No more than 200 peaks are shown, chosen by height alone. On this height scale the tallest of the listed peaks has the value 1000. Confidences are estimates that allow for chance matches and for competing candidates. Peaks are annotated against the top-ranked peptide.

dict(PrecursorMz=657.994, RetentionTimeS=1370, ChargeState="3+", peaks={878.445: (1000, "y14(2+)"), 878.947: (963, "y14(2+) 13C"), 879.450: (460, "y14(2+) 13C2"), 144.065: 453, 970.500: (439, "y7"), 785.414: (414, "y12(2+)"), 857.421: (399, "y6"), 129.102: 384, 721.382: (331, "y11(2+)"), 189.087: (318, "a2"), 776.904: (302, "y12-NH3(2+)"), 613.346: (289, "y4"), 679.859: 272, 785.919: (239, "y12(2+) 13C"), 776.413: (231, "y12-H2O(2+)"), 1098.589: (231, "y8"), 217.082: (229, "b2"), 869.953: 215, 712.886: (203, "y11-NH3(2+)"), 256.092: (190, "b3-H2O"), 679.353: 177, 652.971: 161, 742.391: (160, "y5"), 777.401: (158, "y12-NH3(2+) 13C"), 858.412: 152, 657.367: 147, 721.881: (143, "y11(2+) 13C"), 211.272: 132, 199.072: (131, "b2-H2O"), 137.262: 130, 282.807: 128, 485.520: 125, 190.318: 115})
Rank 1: DTGEQETLKIDEFKYR - high, 99%
Chemical formula: C86H134N22O31
Theoretical neutral mass: 1970.9585 Da
Matched intensity: 72%
Protein: Threonine--tRNA ligase (thrS, A0A4P9C758)
Taxon: Eubacterium maltosivorans
Precursor neutral mass: 1970.960 Da

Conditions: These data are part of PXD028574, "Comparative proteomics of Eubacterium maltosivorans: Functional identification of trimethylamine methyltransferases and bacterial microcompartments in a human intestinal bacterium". Organism of origin: Eubacterium maltosivorans. Recorded for this sample: material: cells; medium: basal medium with 2.5 g/L peptone and 2.5 g/L yeast extract; time: late exponential phase. Peptides were produced with trypsin as the protease. Run on Orbitrap Exploris 480, fragmented with HCD.